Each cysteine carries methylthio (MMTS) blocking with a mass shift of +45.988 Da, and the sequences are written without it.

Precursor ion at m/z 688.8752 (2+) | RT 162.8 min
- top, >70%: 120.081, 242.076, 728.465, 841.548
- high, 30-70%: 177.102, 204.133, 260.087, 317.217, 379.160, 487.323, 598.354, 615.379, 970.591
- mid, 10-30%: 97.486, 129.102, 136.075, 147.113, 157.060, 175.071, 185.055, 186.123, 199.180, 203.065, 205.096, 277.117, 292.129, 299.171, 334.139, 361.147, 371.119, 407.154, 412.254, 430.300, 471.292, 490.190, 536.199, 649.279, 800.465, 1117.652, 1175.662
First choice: YENEIKPKIDK (fairly confident)
PTMs: none; Chemical formula: C62H101N15O20; Precursor mass error: +0.8 ppm; Matched intensity: 33%; Bond coverage: 4 of 10; Protein match: Kinetochore protein NUF2 (NUF2, P33895); Observed mass: 1375.736 Da; Residues whose order the peaks leave open: Y1-N3, K6-D10
Labelled peaks:
y1 147.11
y6 728.47
y7 841.55
y8 970.59
b3 407.15
b4 536.20
b5 649.28
y1-H2O 129.10
a3 379.16
imm(Y) 136.08

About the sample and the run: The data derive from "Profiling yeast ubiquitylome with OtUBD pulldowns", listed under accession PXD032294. Taxon: Saccharomyces cerevisiae. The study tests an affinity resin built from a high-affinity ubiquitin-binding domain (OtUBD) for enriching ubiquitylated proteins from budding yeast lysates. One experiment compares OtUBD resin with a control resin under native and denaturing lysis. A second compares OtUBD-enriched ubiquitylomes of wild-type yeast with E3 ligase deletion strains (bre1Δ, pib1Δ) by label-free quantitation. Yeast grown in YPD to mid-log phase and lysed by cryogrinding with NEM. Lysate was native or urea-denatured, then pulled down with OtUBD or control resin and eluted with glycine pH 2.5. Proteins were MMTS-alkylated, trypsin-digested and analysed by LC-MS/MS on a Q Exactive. Experimental condition: material: whole cell lysate, affinity pulldown eluate; medium: YPD; time: mid-exponential phase. Digestion: trypsin. Tandem mass spectra were obtained on Q Exactive.